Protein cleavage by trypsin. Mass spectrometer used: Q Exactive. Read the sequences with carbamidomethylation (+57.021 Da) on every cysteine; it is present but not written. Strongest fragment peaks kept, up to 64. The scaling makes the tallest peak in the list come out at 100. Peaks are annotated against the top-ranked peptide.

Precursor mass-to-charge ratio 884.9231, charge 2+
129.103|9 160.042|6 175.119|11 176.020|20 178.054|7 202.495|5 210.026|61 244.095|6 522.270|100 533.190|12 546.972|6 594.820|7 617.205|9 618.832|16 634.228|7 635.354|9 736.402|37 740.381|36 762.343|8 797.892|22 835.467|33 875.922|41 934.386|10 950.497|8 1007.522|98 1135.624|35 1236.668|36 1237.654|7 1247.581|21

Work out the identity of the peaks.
[(175.12, "y1 +R"), (522.27, "y4 +PSY"), (635.35, "y5 +L"), (736.40, "y6 +T"), (835.47, "y7 +V"), (950.50, "y8 +D"), (1007.52, "y9 +G"), (1135.62, "y10 +K"), (1236.67, "y11 +T"), (618.83, "y11^2+"), (740.38, "y13^2+ +NE"), (797.89, "y14^2+ +D"), (533.19, "b5"), (634.23, "b6 +T"), (934.39, "b9 +KGD"), (1247.58, "b12 +VTL"), (617.21, "b6-NH3"), (875.92, "precursor-H2O^2+"), (244.10, "internal-NE")]

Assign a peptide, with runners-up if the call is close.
{"SSDNETKGDVTLPSYR": 0.99}

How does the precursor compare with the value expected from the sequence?
Calculated m/z: 884.9210; error: +2.3 ppm.

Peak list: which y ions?
y1, y4, y5, y6, y7, y8, y9, y10, y11, y13 and y14.

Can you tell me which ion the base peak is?
At m/z 522.270: y4, corresponding to the last 4 residues (PSYR), charge 1+.